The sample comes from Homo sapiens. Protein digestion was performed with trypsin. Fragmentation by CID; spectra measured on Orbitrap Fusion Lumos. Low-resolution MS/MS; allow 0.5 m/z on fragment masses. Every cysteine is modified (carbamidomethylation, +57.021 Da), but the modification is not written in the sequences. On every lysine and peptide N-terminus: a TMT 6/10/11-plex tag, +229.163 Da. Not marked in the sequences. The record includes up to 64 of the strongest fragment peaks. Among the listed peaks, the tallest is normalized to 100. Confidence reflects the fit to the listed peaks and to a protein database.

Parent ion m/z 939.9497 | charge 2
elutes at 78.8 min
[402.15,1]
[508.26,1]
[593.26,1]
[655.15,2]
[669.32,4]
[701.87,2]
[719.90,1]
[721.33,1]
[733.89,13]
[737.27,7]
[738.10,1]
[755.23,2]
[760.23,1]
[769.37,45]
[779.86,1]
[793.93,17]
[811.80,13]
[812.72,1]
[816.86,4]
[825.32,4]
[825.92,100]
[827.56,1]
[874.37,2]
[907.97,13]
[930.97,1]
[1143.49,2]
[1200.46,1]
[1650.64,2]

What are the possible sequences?
GDTFSCM(ox)VGHEALPL
Posterior probability: 99%

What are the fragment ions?
402.15	b2+
669.32	b10++
733.89	b11++
737.27	b5+
738.10	b5+ iso1
769.37	b12++
816.86	b13-H2O++
825.92	b13++
874.37	b14++
1143.49	b8+
1200.46	b9+
1650.64	b13+